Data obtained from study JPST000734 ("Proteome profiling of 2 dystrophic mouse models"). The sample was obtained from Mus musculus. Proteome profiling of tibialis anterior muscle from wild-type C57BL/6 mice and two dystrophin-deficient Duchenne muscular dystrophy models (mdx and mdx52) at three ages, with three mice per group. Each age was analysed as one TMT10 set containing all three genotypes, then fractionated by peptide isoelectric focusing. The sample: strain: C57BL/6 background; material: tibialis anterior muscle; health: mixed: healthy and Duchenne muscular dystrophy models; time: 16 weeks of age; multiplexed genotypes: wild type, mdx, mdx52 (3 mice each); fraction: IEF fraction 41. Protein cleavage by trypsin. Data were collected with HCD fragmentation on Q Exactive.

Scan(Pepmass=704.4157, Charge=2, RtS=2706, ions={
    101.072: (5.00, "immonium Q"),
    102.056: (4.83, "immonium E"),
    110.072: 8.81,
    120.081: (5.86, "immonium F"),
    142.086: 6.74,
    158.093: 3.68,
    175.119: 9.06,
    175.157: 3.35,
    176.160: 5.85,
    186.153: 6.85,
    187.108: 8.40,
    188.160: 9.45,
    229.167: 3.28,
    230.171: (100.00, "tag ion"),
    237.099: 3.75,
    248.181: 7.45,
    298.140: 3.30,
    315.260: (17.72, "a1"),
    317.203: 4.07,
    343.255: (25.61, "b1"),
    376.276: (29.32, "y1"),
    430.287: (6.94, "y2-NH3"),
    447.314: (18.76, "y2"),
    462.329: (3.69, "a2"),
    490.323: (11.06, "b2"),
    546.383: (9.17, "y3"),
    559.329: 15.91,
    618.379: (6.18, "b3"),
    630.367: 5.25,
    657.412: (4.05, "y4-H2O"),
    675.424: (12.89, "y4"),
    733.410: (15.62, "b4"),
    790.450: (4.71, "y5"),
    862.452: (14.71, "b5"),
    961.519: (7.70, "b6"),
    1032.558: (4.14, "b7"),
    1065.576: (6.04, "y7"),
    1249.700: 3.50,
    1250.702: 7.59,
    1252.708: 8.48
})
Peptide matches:
* [TMT6plex]-LFQDEVAK[TMT6plex] 0.99
Mods: a TMT 6/10/11-plex tag on the N-terminus and a TMT 6/10/11-plex tag on K8
Molecular formula: C59[13C]8H108N12[15N]2O18
Precursor error: -0.5 ppm
Bonds covered: 7 of 7
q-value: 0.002
From protein: Plectin (Plec, Q9QXS1)
Position in protein: 2664-2671
Cleavage: one end was not made by the enzyme
Order not shown by the fragments: none